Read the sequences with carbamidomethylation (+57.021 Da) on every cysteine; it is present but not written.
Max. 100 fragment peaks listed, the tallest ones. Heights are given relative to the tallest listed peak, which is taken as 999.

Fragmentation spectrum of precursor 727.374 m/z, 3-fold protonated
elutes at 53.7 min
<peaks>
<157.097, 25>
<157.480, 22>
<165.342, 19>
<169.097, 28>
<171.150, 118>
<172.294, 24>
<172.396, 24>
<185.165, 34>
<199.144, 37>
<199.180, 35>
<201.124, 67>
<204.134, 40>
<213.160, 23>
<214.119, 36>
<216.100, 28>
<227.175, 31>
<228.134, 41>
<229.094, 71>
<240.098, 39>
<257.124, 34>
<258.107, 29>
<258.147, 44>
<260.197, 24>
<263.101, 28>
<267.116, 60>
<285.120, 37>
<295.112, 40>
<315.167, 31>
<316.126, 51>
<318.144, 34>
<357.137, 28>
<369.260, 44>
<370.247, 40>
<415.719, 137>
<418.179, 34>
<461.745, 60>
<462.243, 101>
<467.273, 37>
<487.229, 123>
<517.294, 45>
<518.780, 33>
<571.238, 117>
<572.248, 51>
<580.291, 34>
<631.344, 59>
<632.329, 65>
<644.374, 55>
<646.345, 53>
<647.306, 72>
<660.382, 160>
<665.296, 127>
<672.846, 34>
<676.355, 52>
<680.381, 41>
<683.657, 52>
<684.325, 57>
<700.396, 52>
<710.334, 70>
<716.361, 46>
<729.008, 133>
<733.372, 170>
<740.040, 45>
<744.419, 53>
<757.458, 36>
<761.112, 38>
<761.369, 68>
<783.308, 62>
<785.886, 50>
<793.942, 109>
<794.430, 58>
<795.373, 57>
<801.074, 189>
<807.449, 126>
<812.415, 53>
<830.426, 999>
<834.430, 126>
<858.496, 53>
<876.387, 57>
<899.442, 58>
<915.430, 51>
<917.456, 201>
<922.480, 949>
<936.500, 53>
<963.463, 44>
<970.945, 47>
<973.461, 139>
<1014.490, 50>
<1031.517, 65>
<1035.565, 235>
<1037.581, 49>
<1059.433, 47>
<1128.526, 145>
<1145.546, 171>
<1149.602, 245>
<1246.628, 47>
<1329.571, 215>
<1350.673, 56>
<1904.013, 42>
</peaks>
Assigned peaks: 260.20: y2; 517.29: y4; 646.35: y5; 733.37: y6; 830.43: y7; 415.72: y7++; 917.46: y8; 1031.52: y9; 1145.55: y10; 213.16: b2; 369.26: b3; 660.38: b5; 807.45: b6; 922.48: b7; 461.75: b7++; 1035.57: b8; 1149.60: b9; 632.33: b10++; 1350.67: b11; 370.25: y3-H2O; 315.17: y5-NH3++; 812.42: y7-H2O; 899.44: y8-H2O; 1014.49: y9-NH3; 1128.53: y10-NH3; 1246.63: b10-NH3; 185.17: a2; 228.13: internal IN; 229.09: internal NN; 240.10: internal EQ-H2O; 258.11: internal EQ; 263.10: internal FD; 316.13: internal NNS; 571.24: internal PSEEQ; 684.33: internal PSEEQI
Ranking: {"VLRQYFDINNSPSEEQIK": "99%"}
Modifications: none
Chemical formula: C96H150N26O32
Calculated mass: 2179.0909 Da
Backbone bonds with an ion: 13 of 17
Protein: Zinc finger homeobox protein 3 (ZFHX3, Q15911)
Organism: Homo sapiens

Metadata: The origin of the sample is Homo sapiens. Experimental condition: strain: U2OS; treatment: untreated; time: 0 h; extract: His10-SUMO-2 conjugate purification (denaturing). Digestion protease: trypsin. Fragmentation = HCD.